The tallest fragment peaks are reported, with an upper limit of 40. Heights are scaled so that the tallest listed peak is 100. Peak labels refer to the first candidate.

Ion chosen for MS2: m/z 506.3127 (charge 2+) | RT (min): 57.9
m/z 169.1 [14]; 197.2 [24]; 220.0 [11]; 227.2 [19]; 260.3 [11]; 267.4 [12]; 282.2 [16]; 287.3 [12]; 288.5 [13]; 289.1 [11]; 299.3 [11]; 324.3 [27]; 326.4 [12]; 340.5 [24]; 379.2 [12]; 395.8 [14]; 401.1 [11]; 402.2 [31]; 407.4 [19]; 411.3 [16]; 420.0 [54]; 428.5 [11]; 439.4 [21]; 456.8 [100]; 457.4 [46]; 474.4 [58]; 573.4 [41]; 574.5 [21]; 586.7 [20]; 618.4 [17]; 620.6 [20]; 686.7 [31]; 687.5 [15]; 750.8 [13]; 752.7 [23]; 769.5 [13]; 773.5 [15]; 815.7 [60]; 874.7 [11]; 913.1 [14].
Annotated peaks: a2 at 169.1 | b2 at 197.2 | y5 2+ at 287.3 | y2 at 288.5 | b3 at 326.4 | b4 at 439.4 | y8 2+ at 456.8 | y4 at 474.4 | y5 at 573.4 | y5 isotope at 574.5 | y6 at 686.7 | y6 isotope at 687.5 | y7 at 815.7
Candidates, best first:
1. VPELVSVLR - 0.99
Mods: none
Calculated monoisotopic mass: 1010.6124 Da
Precursor error: -1.6 ppm
Bond coverage: 6 of 8
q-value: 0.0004
Neutral mass: 1010.611 Da
Order not shown by the fragments: S6-V7, L8-R9

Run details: Sample source (organism): Sus scrofa domesticus. Experimental condition: strain: Pietrain; material: epididymal spermatozoa; health: mature fertile; fraction: gel band 16; extract: SDS extraction, SDS-PAGE in-gel tryptic digest. Enzyme used for proteolysis: trypsin. Fragmentation was carried out by CID, with LTQ Orbitrap Velos as the instrument. Fragment tolerance: 0.5 m/z.